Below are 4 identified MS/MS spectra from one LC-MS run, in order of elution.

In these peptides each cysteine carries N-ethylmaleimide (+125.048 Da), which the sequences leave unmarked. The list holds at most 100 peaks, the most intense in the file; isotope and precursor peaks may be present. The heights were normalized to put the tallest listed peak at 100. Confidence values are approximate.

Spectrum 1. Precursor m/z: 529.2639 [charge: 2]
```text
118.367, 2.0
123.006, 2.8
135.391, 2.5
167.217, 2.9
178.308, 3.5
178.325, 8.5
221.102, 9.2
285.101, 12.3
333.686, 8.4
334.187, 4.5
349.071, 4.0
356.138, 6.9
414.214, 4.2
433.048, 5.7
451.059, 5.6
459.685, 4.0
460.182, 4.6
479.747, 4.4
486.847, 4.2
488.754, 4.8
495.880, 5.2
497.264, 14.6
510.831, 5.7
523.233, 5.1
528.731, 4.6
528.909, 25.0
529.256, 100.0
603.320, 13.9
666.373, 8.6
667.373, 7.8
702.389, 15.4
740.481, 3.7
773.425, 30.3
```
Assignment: M(ox)HAVSLNNR (strong)
Precursor neutral mass: 1056.513 Da
Marked peaks:
m/z 221.10: b2-CH4SO+
m/z 285.10: b2+
m/z 356.14: b3+
m/z 497.26: precursor-CH4SO++
m/z 603.32: y5+
m/z 702.39: y6+
m/z 773.43: y7+

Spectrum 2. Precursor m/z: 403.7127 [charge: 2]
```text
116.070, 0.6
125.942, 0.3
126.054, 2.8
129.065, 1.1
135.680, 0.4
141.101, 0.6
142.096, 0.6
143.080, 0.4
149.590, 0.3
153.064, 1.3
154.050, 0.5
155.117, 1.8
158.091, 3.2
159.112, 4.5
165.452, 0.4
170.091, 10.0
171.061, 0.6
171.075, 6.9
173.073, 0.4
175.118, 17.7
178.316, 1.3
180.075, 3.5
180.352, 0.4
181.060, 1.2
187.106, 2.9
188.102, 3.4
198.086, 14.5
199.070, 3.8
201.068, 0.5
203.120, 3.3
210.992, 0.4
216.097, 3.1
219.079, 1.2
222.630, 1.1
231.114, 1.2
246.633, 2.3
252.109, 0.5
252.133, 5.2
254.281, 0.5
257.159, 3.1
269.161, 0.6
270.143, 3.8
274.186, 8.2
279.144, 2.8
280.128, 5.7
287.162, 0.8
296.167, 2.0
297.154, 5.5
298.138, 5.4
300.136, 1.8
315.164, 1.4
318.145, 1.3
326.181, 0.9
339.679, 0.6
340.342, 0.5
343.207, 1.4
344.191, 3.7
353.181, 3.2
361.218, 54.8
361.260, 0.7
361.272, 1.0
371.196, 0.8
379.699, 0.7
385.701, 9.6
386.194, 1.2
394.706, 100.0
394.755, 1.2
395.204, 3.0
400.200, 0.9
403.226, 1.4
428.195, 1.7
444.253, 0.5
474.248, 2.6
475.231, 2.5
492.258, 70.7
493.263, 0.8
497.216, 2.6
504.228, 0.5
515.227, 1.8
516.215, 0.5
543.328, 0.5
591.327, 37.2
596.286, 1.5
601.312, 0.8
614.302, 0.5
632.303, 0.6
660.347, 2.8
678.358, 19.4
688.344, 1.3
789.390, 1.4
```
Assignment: QSVMSVR (very strong)
Precursor neutral mass: 805.411 Da
Marked peaks:
m/z 158.09: y1-NH3+
m/z 159.11: internal SV-CO
m/z 175.12: y1+
m/z 187.11: internal SV
m/z 188.10: a2+
m/z 198.09: b2-H2O+
m/z 199.07: b2-NH3+
m/z 201.07: internal MS-H2O
m/z 203.12: internal VM-CO
m/z 216.10: b2+
m/z 219.08: internal MS
m/z 231.11: internal VM
m/z 246.63: y4++
m/z 257.16: y2-NH3+
m/z 274.19: y2+
m/z 287.16: y5-H2O++
m/z 296.17: y5++
m/z 297.15: b3-H2O+
m/z 298.14: b3-NH3+
m/z 300.14: internal SVM-H2O
m/z 315.16: b3+
m/z 318.15: internal SVM
m/z 339.68: y6++
m/z 343.21: y3-H2O+
m/z 344.19: y3-NH3+
m/z 361.22: y3+
m/z 394.71: precursor-H2O++
m/z 428.20: b4-H2O+
m/z 474.25: y4-H2O+
m/z 475.23: y4-NH3+
m/z 492.26: y4+
m/z 493.26: y4+ isotope
m/z 515.23: b5-H2O+
m/z 516.22: b5-NH3+
m/z 591.33: y5+
m/z 632.30: b6+
m/z 660.35: y6-H2O+
m/z 678.36: y6+

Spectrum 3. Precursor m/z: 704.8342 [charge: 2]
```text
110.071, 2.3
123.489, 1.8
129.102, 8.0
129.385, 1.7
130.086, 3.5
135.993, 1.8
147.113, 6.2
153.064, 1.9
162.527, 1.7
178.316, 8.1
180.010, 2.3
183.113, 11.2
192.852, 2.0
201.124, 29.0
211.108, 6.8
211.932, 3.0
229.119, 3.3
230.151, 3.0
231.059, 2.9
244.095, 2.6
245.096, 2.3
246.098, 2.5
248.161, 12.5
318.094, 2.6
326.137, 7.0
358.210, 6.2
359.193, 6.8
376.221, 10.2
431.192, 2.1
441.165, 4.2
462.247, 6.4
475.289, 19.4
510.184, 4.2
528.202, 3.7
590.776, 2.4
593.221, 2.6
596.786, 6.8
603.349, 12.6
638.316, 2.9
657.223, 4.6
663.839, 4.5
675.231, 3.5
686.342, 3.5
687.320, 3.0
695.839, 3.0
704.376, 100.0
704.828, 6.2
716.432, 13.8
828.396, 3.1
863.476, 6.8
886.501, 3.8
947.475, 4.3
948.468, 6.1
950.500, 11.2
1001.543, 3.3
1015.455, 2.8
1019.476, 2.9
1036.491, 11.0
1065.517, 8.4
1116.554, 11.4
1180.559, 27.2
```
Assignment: EVDDSM(ox)LQVQTK (very strong)
Precursor neutral mass: 1407.654 Da
Marked peaks:
m/z 129.10: y1-H2O+
m/z 130.09: y1-NH3+
m/z 147.11: y1+
m/z 201.12: a2+
m/z 211.11: b2-H2O+
m/z 229.12: b2+
m/z 230.15: y2-H2O+
m/z 248.16: y2+
m/z 318.09: internal DDS
m/z 326.14: b3-H2O+
m/z 358.21: y3-H2O+
m/z 359.19: y3-NH3+
m/z 376.22: y3+
m/z 441.17: b4-H2O+
m/z 475.29: y4+
m/z 528.20: b5-H2O+
m/z 590.78: y10++
m/z 603.35: y5+
m/z 675.23: b6-H2O+
m/z 695.84: precursor-H2O++
m/z 716.43: y6+
m/z 863.48: y7+
m/z 886.50: y8-CH4SO+
m/z 950.50: y8+
m/z 1015.46: b9-H2O+
m/z 1065.52: y9+
m/z 1116.55: y10-CH4SO+
m/z 1180.56: y10+

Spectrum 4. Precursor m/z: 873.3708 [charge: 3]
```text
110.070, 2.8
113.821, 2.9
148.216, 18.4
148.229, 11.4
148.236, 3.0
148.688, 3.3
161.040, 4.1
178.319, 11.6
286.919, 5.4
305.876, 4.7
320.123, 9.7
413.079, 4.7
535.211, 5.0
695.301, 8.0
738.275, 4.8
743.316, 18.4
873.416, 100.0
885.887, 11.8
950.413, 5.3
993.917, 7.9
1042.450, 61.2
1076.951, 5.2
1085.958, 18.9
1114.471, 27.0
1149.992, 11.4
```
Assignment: FGDAGSPSEGLDYGGGGDDYDRSPAR (strong)
Precursor neutral mass: 2617.091 Da
Marked peaks:
m/z 320.12: b3+
m/z 535.21: b6+
m/z 743.32: y14++
m/z 885.89: y17++
m/z 950.41: y18++
m/z 993.92: y19++
m/z 1042.45: y20++
m/z 1076.95: y21-H2O++
m/z 1085.96: y21++
m/z 1114.47: y22++
m/z 1149.99: y23++

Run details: The study's record names Yarrowia lipolytica and Rhodotorula toruloides. The protease used was trypsin. Fragmentation was carried out by HCD.